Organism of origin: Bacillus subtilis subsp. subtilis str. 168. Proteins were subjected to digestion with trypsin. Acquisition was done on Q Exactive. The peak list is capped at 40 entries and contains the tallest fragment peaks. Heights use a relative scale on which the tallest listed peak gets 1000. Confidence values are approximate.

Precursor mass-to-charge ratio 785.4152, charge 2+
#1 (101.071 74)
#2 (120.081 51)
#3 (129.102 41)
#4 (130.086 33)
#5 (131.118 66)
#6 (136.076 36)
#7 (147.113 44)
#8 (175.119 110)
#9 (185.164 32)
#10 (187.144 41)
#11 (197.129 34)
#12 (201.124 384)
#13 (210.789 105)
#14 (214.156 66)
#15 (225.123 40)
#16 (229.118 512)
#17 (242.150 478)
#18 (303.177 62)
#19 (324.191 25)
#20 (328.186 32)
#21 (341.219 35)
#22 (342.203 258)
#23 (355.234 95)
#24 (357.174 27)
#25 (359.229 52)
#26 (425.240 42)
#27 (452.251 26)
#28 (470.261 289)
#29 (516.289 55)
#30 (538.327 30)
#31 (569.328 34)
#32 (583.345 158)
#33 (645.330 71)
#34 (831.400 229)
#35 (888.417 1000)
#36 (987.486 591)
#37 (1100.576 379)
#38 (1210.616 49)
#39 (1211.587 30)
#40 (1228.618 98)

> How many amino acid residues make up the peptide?
Residues: 14.

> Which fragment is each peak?
Q immonium 101.071; y1 175.119; a2 201.124; int LQ-CO 214.156; b2 229.118; int LQ 242.150; y2 303.177; b3-H2O 324.191; int QLV 341.219; b3 342.203; int ILQ 355.234; b4-H2O 452.251; b4 470.261; y4 516.289; b5 583.345; y5 645.330; y7 831.400; y8 888.417; y9 987.486; y10 1100.576; y11-H2O 1210.616; y11 1228.618

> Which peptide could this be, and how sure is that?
{"DILQLVGGEENVQR": "99%"}